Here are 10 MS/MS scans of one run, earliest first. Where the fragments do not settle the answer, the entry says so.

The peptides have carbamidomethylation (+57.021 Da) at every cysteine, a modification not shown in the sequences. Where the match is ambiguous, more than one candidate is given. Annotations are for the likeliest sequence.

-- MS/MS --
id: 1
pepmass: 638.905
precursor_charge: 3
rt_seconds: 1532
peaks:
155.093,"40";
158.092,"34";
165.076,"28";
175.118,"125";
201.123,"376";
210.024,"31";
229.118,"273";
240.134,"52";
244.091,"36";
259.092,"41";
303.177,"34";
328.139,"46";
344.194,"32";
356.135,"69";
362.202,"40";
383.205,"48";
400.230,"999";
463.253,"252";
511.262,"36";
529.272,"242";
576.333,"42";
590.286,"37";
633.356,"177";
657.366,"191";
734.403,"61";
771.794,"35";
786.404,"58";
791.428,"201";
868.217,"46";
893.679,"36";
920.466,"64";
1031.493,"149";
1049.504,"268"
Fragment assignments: -
Candidates: no confident match
A peptide near this m/z would explain some peaks: VEEEGTGITQSK (2+, m/z 639.31): 229.118 = b2+ | 362.202 = y3+ | 463.253 = y4+ | 576.333 = y5+ | 633.356 = y6+ | 734.403 = y7+ | 791.428 = y8+ | 920.466 = y9+ | 1049.504 = y10+

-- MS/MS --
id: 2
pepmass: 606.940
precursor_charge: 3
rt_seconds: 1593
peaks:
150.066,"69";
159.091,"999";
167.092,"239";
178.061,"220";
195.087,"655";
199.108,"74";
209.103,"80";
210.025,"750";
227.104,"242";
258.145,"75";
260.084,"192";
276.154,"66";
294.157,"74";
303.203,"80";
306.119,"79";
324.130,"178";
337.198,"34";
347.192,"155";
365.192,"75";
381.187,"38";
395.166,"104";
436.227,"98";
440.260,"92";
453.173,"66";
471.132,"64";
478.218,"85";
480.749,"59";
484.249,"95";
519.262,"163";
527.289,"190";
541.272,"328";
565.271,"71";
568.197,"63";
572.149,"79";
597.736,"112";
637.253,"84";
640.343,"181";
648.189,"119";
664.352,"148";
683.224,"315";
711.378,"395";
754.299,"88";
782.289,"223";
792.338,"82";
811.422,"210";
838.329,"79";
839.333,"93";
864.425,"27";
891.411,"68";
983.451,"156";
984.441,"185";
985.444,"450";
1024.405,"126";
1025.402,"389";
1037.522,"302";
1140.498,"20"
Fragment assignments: 303.203 = y3+ | 440.260 = y4+ | 527.289 = y5+ | 664.352 = y6+ | 811.422 = y7+ | 1037.522 = y9+ | 519.262 = y9++ | 195.087 = b2+ | 324.130 = b3+ | 453.173 = b4+ | 568.197 = b5+ | 683.224 = b6+ | 782.289 = b7+ | 306.119 = b3-H2O+ | 167.092 = a2+ | 754.299 = a7+ | 294.157 = internal HGV | 381.187 = internal SHGV
Candidates:
#1 GHEEDDVPEFHSHGVK - very high

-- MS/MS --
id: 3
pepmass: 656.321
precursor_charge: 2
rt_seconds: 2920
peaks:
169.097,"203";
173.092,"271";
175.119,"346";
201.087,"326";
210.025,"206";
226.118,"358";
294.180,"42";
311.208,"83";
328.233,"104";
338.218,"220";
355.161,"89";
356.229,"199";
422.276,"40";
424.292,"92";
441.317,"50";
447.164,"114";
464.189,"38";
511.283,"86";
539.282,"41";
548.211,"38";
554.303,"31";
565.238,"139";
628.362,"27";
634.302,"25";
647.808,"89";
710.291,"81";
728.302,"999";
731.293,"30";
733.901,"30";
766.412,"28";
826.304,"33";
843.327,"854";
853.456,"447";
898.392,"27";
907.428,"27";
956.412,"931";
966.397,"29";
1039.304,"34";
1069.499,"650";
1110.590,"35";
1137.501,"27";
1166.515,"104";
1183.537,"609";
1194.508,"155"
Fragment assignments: 175.119 = y1+ | 464.189 = y3+ | 565.238 = y4+ | 728.302 = y5+ | 843.327 = y6+ | 956.412 = y7+ | 1069.499 = y8+ | 1183.537 = y9+ | 356.229 = b3+ | 447.164 = y3-NH3+ | 548.211 = y4-NH3+ | 710.291 = y5-H2O+ | 826.304 = y6-NH3+ | 1166.515 = y9-NH3+ | 226.118 = b2-NH3+ | 338.218 = b3-H2O+ | 328.233 = a3+ | 647.808 = p-NH3++
Candidates:
#1 KNILDYTCER - very high

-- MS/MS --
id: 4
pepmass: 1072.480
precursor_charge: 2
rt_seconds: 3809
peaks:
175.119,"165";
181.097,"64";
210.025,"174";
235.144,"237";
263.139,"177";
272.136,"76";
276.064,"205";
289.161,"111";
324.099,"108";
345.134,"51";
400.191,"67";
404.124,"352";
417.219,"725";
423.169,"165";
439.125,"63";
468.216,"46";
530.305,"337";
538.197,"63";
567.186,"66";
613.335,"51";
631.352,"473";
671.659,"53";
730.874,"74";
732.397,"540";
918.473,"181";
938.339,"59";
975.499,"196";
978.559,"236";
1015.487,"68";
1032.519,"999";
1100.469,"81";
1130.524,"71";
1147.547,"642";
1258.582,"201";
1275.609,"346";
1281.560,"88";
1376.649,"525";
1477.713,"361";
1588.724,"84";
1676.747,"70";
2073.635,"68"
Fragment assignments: -
Candidates: no peptide assigned

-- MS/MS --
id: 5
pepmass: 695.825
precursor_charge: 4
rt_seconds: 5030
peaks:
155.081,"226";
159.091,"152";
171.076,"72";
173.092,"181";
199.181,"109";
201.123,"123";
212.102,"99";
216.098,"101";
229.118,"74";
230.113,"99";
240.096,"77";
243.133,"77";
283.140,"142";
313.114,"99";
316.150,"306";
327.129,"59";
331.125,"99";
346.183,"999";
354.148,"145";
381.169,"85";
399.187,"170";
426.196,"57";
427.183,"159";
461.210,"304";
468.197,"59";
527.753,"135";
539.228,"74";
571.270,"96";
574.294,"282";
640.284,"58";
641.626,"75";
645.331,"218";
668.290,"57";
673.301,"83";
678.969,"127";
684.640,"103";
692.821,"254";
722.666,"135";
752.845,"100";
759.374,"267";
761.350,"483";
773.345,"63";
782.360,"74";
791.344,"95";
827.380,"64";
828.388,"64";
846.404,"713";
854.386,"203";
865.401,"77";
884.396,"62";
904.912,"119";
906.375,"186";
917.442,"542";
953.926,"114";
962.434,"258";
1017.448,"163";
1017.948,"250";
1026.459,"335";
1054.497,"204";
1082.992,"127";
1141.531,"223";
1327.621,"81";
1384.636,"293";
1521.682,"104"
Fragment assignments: 346.183 = y3+ | 461.210 = y4+ | 574.294 = y5+ | 645.331 = y6+ | 759.374 = y7+ | 846.404 = y8+ | 917.442 = y9+ | 1054.497 = y10+ | 527.753 = y10++ | 1141.531 = y11+ | 571.270 = y11++ | 1327.621 = y12+ | 1384.636 = y13+ | 692.821 = y13++ | 1521.682 = y14+ | 761.350 = y14++ | 854.386 = y15++ | 904.912 = y16++ | 641.626 = y17+++ | 1026.459 = y18++ | 684.640 = y18+++ | 1082.992 = y19++ | 827.380 = y22+++ | 173.092 = b2+ | 828.388 = y8-H2O+ | 1017.448 = y18-H2O++ | 1017.948 = y18-NH3++ | 155.081 = b2-H2O+ | 283.140 = b3-H2O+ | 201.123 = internal DL-CO | 212.102 = internal TQ-H2O | 216.098 = internal QS | 229.118 = internal DL | 230.113 = internal TQ | 243.133 = internal IE | 313.114 = internal QSD-H2O | 316.150 = internal SDL | 331.125 = internal QSD | 381.169 = internal WHG | 468.197 = internal HGWS | 159.091 = immonium W
Candidates:
#1 ATQSDLIENTWHGWSHASNAIDGNR - very high

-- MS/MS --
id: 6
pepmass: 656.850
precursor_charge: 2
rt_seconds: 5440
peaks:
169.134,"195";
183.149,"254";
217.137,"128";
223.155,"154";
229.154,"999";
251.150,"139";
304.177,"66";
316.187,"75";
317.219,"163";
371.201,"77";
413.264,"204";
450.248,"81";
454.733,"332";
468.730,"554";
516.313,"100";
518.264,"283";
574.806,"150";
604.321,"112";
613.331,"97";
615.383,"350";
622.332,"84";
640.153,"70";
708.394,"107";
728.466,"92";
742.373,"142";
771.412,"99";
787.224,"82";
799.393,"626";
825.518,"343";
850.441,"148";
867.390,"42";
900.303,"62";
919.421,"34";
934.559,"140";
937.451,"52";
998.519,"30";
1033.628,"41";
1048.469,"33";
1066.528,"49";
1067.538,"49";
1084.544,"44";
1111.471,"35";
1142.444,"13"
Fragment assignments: -
Candidates: not identified

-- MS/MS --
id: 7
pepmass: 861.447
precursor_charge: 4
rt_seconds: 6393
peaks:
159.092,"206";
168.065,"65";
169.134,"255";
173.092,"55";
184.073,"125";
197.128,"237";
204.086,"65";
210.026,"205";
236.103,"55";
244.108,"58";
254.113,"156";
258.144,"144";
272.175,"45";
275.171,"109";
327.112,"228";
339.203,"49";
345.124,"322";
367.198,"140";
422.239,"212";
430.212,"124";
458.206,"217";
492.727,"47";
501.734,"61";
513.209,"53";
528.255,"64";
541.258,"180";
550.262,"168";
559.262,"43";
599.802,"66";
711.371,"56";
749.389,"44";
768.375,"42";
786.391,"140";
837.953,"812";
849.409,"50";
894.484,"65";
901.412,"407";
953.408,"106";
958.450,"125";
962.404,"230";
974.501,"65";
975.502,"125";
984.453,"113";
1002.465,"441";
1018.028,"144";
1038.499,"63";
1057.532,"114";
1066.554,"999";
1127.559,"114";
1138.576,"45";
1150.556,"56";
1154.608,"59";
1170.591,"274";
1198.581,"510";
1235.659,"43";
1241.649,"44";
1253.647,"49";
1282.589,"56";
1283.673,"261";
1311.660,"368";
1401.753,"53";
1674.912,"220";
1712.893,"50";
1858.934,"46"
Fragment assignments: 275.171 = y2+ | 422.239 = y3+ | 1674.912 = y15+ | 837.953 = y15++ | 894.484 = y16++ | 974.501 = y17++ | 1018.028 = y18++ | 1066.554 = y19++ | 711.371 = y19+++ | 559.262 = b4+ | 786.391 = b6+ | 901.412 = b7+ | 1002.465 = b8+ | 501.734 = b8++ | 550.262 = b9++ | 1198.581 = b10+ | 599.802 = b10++ | 1311.660 = b11+ | 258.144 = y2-NH3+ | 1057.532 = y19-H2O++ | 541.258 = b4-H2O+ | 768.375 = b6-H2O+ | 984.453 = b8-H2O+ | 492.727 = b8-H2O++ | 1170.591 = a10+ | 1283.673 = a11+ | 169.134 = internal PV-CO | 197.128 = internal PV | 327.112 = internal PSC-H2O | 345.124 = internal PSC | 458.206 = internal IPSC | 159.092 = immonium W
Candidates:
#1 TWRDNLDTPVIPSCIPVCGRPTVSLSVFQK - high

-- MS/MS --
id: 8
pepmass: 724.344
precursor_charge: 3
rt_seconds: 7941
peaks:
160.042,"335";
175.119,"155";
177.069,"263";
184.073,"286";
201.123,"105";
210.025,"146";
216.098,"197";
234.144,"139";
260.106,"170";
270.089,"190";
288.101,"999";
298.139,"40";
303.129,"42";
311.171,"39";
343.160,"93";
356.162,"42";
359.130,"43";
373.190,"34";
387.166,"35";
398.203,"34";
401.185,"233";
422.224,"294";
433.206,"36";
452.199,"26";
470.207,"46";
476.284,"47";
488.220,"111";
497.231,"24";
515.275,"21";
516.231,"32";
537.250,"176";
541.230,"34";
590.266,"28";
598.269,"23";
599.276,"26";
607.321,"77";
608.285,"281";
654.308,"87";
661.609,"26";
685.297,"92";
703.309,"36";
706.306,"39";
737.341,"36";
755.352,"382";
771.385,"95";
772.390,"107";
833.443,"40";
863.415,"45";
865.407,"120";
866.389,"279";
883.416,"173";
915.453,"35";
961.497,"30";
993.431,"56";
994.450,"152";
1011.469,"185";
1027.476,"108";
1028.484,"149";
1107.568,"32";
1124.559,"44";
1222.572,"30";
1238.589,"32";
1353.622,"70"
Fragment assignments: -
Candidates: none found

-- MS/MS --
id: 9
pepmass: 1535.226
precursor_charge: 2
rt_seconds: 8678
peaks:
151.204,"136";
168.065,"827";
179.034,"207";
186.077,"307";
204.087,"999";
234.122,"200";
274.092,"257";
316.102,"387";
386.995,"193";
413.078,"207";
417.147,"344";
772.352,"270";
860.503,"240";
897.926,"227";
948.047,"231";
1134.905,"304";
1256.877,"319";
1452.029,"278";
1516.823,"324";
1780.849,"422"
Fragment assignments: -
Candidates: none found

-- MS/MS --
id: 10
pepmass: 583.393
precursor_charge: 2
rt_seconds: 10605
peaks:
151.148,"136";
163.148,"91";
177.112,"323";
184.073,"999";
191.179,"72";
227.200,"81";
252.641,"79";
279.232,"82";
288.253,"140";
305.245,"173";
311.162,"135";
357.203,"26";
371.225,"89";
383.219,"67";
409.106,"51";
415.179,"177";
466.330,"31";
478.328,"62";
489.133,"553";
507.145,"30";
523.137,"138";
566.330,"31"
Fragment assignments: -
Candidates: none found

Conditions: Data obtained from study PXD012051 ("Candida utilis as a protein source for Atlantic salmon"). The sample under study is from Salmo salar. Recorded for this sample: material: blood plasma. Proteins were digested with trypsin. The instrument was Q Exactive.